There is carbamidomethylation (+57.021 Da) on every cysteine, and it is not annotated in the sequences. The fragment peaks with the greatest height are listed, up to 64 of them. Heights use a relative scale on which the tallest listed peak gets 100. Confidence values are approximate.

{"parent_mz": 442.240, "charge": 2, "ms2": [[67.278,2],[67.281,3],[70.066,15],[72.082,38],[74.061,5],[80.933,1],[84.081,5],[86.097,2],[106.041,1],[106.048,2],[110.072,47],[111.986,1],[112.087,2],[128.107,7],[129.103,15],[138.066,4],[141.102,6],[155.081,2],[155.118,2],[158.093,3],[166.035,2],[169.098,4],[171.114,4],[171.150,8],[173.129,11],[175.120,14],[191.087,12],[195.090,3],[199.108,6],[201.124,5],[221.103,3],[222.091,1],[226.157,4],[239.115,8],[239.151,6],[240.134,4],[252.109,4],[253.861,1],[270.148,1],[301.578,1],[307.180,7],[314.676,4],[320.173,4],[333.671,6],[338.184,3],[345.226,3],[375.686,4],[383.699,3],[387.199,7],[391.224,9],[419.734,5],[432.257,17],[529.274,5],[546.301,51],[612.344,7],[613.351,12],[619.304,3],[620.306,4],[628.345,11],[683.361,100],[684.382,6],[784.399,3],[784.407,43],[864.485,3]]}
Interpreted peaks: 175.120 [y1 +R], 345.226 [y3 +GL], 432.257 [y4 +S], 546.301 [y5 +N], 683.361 [y6 +H], 784.407 [y7 +T], 201.124 [b2 +VT], 338.184 [b3 +H], 158.093 [y1-NH3], 529.274 [y5-NH3], 333.671 [y6-NH3++], 383.699 [y7-H2O++], 320.173 [b3-H2O], 173.129 [a2], 171.114 [int(GL)], 221.103 [int(TH-H2O)], 239.115 [int(TH)], 252.109 [int(HN)], 72.082 [imm. V], 74.061 [imm. T], 86.097 [imm. L/I], 110.072 [imm. H], 112.087 [imm. R-NH3]
Interpretation: VTHNSGLR
Probability correct: 99%
Runners-up: n/a
Modified residues: none
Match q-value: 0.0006

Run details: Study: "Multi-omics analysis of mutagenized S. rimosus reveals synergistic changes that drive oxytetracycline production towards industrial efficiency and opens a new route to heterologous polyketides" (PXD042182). The origin of the sample is Streptomyces rimosus subsp. rimosus. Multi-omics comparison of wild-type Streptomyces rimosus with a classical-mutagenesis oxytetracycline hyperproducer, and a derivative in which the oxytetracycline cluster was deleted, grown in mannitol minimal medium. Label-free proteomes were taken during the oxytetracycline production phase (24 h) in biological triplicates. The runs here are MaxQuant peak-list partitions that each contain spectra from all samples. Sample conditions: material: cells. Protein cleavage by trypsin. Instrument: Q Exactive HF. Charge deconvolution was applied to those fragments whose charge was readable.